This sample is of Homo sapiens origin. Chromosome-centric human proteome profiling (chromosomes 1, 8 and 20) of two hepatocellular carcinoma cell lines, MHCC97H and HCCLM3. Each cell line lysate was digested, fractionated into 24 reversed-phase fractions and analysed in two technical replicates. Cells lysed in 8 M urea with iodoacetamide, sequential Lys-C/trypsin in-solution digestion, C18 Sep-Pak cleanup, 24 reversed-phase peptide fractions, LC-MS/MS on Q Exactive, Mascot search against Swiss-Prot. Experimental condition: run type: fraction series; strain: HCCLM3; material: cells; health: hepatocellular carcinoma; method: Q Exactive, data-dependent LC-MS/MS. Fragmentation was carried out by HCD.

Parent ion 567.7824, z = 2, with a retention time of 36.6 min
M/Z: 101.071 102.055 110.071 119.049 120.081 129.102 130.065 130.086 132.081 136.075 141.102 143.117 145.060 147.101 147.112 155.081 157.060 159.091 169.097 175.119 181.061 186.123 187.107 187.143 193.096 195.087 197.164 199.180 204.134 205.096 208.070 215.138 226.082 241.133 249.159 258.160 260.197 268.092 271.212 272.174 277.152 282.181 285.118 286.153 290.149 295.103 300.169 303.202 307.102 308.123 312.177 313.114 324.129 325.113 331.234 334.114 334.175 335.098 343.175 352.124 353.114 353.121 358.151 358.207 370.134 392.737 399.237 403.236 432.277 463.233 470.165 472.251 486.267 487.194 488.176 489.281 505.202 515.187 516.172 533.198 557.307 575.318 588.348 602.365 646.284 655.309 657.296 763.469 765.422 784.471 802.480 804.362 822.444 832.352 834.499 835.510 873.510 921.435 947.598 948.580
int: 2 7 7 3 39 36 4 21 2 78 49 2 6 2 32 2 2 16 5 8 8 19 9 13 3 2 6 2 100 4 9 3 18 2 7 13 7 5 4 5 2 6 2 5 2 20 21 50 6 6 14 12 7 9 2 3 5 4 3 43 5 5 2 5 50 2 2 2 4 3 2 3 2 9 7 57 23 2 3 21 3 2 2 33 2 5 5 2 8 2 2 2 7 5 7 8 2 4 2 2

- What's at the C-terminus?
  Lysine, i.e. K.

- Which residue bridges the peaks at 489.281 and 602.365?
  The residue mass of leucine or isoleucine (L/I) is 113.084, which matches the gap of 113.084.

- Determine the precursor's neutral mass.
  The m/z less the proton mass (1.00728), all multiplied by 2, is 1133.550 Da.

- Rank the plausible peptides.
  - [Gln->pyro-Glu]-QNSGYIWVGK, probability 99%

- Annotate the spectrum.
  101.071 immonium Q | 129.102 y1-H2O | 130.086 y1-NH3 | 136.075 immonium Y | 145.060 internal-SG | 147.112 y1 | 159.091 immonium W | 186.123 y2-H2O | 187.107 y2-NH3 | 204.134 y2 | 208.070 b2-H2O | 226.082 b2 | 249.159 internal-YI-CO | 258.160 internal-WV-CO | 272.174 internal-IW-CO | 277.152 internal-YI | 285.118 a3 | 286.153 internal-WV | 295.103 b3-H2O | 300.169 internal-IW | 303.202 y3 | 308.123 internal-SGY | 313.114 b3 | 334.175 internal-GYI | 343.175 internal-WVG | 352.124 b4-H2O | 370.134 b4 | 399.237 internal-IWV | 463.233 internal-YIW | 472.251 y4-NH3 | 489.281 y4 | 505.202 a5 | 515.187 b5-H2O | 516.172 b5-NH3 | 533.198 b5 | 602.365 y5 | 646.284 b6 | 765.422 y6 | 822.444 y7

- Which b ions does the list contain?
  b2, b3, b4, b5 and b6.

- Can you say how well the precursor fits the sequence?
  Against the calculated m/z of 567.7826, the error is -0.3 ppm.